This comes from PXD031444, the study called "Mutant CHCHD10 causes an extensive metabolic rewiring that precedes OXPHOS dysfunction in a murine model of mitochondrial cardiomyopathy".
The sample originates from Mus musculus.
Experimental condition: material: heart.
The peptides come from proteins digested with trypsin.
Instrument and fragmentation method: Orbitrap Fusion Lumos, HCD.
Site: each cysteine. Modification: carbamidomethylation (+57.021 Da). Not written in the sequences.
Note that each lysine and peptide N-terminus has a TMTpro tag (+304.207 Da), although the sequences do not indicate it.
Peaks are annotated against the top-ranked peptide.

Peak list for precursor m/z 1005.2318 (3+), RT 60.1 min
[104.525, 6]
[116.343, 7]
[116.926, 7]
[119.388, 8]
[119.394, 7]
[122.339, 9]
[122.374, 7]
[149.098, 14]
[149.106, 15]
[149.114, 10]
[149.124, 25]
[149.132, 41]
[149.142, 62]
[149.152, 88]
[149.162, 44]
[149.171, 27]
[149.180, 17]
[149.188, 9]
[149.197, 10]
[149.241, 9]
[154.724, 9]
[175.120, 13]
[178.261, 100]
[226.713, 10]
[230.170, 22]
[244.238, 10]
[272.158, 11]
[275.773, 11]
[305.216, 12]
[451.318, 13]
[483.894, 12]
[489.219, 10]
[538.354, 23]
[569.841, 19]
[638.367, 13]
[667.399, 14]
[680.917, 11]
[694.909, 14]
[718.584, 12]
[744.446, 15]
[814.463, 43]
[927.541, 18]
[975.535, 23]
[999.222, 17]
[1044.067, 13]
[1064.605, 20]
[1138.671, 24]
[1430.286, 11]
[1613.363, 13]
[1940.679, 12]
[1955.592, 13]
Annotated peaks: 451.318 [y1 +K]; 538.354 [y2 +S]; 667.399 [y3 +E]; 814.463 [y4 +F]; 927.541 [y5 +L]; 1064.605 [y6 +H]; 1138.671 [b5]; 569.841 [b5++]; 638.367 [b6++ +H]; 694.909 [b7++ +L]; 744.446 [b8++ +V]; 975.535 [b12++]; 1044.067 [b13++ +H]; 999.222 [parent-H2O+++]; 305.216 [cleaved tag]
Sequence: TANKDHLVNAYNHLFESK
Probability: 99%
Elemental formula: C117[13C]21H216N30[15N]6O38 | Share of listed intensity explained: 28% | Cleavages seen: 10 of 17 | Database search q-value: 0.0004 | Protein: Peptidyl-prolyl cis-trans isomerase FKBP3 (Fkbp3, Q62446) | Location: 53-70 | Organism: Mus musculus | Precursor neutral mass: 3012.674 Da